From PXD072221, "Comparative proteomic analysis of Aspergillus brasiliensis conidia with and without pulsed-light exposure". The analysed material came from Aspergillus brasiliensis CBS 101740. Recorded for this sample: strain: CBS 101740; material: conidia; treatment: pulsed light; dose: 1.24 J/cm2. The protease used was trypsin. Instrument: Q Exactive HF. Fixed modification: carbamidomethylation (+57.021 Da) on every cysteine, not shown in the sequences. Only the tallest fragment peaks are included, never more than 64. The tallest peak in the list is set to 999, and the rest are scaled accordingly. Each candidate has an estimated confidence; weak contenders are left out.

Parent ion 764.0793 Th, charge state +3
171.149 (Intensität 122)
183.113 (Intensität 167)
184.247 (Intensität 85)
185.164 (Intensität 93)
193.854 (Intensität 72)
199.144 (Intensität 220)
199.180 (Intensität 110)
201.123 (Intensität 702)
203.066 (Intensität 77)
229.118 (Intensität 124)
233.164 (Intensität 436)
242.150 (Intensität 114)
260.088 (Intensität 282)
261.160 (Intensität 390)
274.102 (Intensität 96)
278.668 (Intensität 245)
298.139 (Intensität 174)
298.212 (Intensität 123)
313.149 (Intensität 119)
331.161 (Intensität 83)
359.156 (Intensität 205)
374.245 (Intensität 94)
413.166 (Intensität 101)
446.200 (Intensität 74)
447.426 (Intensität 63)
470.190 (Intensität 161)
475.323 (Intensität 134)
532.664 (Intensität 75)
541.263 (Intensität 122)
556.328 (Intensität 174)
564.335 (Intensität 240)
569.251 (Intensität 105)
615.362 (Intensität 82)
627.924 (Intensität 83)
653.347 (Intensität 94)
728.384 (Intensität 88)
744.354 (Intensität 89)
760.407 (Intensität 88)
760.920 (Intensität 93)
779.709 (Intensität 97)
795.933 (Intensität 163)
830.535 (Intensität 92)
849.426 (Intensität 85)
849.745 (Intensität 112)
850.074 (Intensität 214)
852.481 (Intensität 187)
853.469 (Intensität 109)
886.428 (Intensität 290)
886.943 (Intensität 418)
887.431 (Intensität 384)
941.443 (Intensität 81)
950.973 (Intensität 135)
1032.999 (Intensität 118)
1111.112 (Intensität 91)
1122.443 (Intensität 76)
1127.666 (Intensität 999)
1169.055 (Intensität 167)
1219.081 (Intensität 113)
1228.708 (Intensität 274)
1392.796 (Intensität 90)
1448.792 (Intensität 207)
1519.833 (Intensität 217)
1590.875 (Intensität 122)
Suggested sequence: EVSDGVIAAGYTPEALEILSKK (0.90)
Molecular formula: C102H168N24O35
Share of listed intensity explained: 42%
Bonds covered: 9 of 21
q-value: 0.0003
Order not shown by the fragments: E1-V2, S3-V6, G10-Y11, P13-A15, L16-I18, L19-K22
Peak annotations:
m/z 1127.666: y10
m/z 201.123: a2
m/z 260.088: internal SDG
m/z 1228.708: y11
m/z 564.335: y10++
m/z 1519.833: y14
m/z 1448.792: y13
m/z 359.156: internal VSDG
m/z 852.481: y16++
m/z 298.139: b3-H2O
m/z 795.933: y15++
m/z 470.190: b5-H2O
m/z 475.323: y4
m/z 229.118: b2
m/z 1590.875: y15
m/z 569.251: b6-H2O
m/z 413.166: b4-H2O
m/z 653.347: internal PEALEI
m/z 830.535: y7